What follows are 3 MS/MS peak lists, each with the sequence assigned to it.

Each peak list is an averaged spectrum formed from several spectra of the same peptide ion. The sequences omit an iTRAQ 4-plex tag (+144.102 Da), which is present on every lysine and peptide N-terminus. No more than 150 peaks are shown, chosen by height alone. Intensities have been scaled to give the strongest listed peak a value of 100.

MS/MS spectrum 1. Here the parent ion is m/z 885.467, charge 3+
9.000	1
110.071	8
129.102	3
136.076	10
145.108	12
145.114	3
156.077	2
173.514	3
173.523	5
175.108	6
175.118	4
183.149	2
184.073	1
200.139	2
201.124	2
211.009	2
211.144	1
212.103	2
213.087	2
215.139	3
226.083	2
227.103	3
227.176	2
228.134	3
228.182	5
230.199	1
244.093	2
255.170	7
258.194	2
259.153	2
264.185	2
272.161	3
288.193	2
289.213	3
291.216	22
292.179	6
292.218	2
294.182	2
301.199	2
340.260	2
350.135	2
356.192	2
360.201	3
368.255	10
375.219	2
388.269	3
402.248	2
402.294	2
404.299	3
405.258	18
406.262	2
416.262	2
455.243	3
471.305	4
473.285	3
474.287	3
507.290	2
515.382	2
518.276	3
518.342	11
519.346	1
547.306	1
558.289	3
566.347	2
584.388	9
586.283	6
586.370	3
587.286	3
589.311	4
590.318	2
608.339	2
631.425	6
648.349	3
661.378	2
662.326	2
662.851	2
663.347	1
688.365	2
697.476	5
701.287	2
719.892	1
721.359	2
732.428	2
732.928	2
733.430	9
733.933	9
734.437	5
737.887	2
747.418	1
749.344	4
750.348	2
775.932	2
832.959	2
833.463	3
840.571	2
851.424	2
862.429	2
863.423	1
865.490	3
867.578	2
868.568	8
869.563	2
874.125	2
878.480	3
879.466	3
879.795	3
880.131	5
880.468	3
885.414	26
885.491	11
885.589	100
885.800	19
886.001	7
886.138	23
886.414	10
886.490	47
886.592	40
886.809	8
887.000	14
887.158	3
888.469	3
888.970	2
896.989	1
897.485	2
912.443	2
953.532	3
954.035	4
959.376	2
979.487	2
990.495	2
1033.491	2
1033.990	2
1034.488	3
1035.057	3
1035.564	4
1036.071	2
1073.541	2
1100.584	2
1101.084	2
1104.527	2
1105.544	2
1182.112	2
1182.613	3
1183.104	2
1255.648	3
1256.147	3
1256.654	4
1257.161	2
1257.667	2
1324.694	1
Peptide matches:
  FYMYLQNILNSKNETSEK: 0.99
Peaks accounted for:
136.076,Y immonium
145.108,tag ion
264.185,a1
291.216,y1
292.179,b1
292.218,y1 isotope
356.192,internal-LQN
402.248,y2-H2O
455.243,b2
474.287,internal-NSK
507.290,y3
558.289,a3
586.283,b3
587.286,b3 isotope
608.339,y4
662.851,y9++
663.347,y9++ isotope
721.359,a4
749.344,b4
750.348,b4 isotope
775.932,y11++
832.959,y12++
833.463,y12++ isotope
851.424,y6
862.429,b5
863.423,b5 isotope
879.466,parent-H2O+++
879.795,parent-H2O+++ isotope
880.131,parent-H2O+++ 2nd isotope
880.468,parent-H2O+++ 3rd isotope
888.469,y13-NH3++
888.970,y13-NH3++ isotope
896.989,y13++
897.485,y13++ isotope
953.532,y14++
954.035,y14++ isotope
990.495,b6
1035.057,y15++
1035.564,y15++ isotope
1036.071,y15++ 2nd isotope
1100.584,y16++
1101.084,y16++ isotope
1104.527,b7
1105.544,b7 isotope
1182.112,y17++
1182.613,y17++ isotope
1183.104,y17++ 2nd isotope
1324.694,y9

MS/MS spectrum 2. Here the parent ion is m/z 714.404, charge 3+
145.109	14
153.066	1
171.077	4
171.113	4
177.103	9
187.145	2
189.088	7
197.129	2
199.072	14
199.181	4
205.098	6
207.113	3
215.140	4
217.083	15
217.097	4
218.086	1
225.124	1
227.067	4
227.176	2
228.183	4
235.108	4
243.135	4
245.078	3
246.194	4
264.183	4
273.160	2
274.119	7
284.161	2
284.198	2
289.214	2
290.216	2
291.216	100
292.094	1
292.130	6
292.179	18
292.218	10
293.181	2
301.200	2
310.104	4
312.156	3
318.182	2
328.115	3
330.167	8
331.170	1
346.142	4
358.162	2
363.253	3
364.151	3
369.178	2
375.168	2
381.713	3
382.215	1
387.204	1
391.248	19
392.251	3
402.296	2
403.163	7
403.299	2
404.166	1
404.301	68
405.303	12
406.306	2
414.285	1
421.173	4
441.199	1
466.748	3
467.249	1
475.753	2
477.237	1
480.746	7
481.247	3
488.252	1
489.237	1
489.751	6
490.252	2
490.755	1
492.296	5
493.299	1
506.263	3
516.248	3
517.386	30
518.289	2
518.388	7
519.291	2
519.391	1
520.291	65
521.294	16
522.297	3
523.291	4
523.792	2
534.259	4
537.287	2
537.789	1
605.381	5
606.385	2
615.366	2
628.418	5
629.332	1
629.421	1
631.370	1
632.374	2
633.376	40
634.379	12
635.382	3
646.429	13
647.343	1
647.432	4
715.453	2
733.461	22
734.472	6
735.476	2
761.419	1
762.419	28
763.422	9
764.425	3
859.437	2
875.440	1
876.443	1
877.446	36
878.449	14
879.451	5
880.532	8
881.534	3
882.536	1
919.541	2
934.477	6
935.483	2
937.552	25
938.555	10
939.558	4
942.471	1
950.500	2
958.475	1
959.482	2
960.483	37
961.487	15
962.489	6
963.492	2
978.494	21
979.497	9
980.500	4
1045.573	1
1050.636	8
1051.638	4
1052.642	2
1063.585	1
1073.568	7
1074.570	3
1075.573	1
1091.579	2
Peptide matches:
  FVELEDTIIGFSELLK: 0.99
Peaks accounted for:
145.109,tag ion
171.113,internal-IG
177.103,internal-GF-CO
187.145,internal-TI-CO
189.088,internal-DT-CO
197.129,internal-TI-H2O
199.072,internal-DT-H2O
199.181,internal-II-CO
205.098,internal-GF
207.113,internal-FS-CO
215.140,internal-TI
217.083,internal-DT
217.097,internal-FS-H2O
218.086,internal-DT isotope
225.124,internal-EL-H2O
227.067,internal-ED-H2O
227.176,internal-II
235.108,internal-FS
243.135,internal-EL
245.078,internal-ED
264.183,a1
274.119,internal-GFS-H2O
284.198,internal-IIG
291.216,y1
292.130,internal-GFS
292.179,b1
293.181,b1 isotope
312.156,internal-DTI-H2O
318.182,internal-IGF
330.167,internal-DTI
331.170,internal-DTI isotope
346.142,internal-FSE-H2O
358.162,internal-LED
363.253,a2
364.151,internal-FSE
391.248,b2
392.251,b2 isotope
404.301,y2
405.303,y2 isotope
406.306,y2 2nd isotope
421.173,internal-GFSE
477.237,internal-FSEL
492.296,a3
493.299,a3 isotope
517.386,y3
518.388,y3 isotope
519.391,y3 2nd isotope
520.291,b3
521.294,b3 isotope
522.297,b3 2nd isotope
605.381,a4
606.385,a4 isotope
615.366,b4-H2O
628.418,y4-H2O
629.421,y4-H2O isotope
633.376,b4
634.379,b4 isotope
635.382,b4 2nd isotope
646.429,y4
647.432,y4 isotope
733.461,y5
734.472,y5 isotope
735.476,y5 2nd isotope
762.419,b5
763.422,b5 isotope
764.425,b5 2nd isotope
859.437,b6-H2O
877.446,b6
878.449,b6 isotope
879.451,b6 2nd isotope
880.532,y6
881.534,y6 isotope
882.536,y6 2nd isotope
919.541,y7-H2O
937.552,y7
938.555,y7 isotope
939.558,y7 2nd isotope
950.500,a7
960.483,b7-H2O
961.487,b7-H2O isotope
962.489,b7-H2O 2nd isotope
963.492,b7-H2O 3rd isotope
978.494,b7
979.497,b7 isotope
980.500,b7 2nd isotope
1050.636,y8
1051.638,y8 isotope
1052.642,y8 2nd isotope
1063.585,a8
1073.568,b8-H2O
1074.570,b8-H2O isotope
1075.573,b8-H2O 2nd isotope
1091.579,b8

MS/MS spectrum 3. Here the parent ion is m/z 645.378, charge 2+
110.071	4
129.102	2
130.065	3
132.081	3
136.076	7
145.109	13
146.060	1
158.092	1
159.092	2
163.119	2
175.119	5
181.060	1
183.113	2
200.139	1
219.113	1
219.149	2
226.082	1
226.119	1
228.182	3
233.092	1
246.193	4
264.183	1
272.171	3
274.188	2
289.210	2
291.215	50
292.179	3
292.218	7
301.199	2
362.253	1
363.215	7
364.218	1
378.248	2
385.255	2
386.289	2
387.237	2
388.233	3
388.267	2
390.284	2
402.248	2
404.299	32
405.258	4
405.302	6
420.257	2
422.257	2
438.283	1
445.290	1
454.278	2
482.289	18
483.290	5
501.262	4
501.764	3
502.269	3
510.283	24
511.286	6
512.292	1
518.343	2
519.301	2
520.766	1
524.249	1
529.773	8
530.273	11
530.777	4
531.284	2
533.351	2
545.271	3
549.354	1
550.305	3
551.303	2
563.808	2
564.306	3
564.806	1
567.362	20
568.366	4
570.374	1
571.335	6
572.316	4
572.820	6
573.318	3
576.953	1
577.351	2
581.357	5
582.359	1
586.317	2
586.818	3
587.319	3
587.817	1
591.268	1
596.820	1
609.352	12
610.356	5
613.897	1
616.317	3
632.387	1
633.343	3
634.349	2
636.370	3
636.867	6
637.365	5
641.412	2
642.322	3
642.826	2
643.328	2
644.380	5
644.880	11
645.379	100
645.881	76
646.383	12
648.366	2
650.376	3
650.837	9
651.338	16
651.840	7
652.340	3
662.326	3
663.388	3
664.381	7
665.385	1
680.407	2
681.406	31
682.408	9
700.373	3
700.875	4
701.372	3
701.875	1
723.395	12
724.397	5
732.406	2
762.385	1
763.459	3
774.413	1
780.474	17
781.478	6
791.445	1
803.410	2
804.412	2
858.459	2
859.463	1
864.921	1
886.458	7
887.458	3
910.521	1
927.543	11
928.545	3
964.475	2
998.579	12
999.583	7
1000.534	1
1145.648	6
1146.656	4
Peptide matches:
  FAFVNYLK: 0.99
Peaks accounted for:
136.076,Y immonium
145.109,tag ion
219.113,internal-AF
264.183,a1
274.188,y1-NH3
291.215,y1
292.179,b1
292.218,y1 isotope
363.215,b2
364.218,b2 isotope
386.289,y2-H2O
404.299,y2
405.302,y2 isotope
482.289,a3
483.290,a3 isotope
510.283,b3
511.286,b3 isotope
512.292,b3 2nd isotope
524.249,internal-FVNY
549.354,y3-H2O
567.362,y3
568.366,y3 isotope
581.357,a4
582.359,a4 isotope
609.352,b4
610.356,b4 isotope
636.370,parent-H2O++
636.867,parent-NH3++
637.365,parent-NH3++ isotope
645.379,parent++
645.881,parent++ isotope
646.383,parent++ 2nd isotope
663.388,y4-H2O
664.381,y4-NH3
665.385,y4-NH3 isotope
681.406,y4
682.408,y4 isotope
723.395,b5
724.397,b5 isotope
780.474,y5
781.478,y5 isotope
858.459,a6
859.463,a6 isotope
886.458,b6
887.458,b6 isotope
910.521,y6-NH3
927.543,y6
928.545,y6 isotope
998.579,y7
999.583,y7 isotope

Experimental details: Origin (species): Plasmodium falciparum. The fragments were produced by HCD.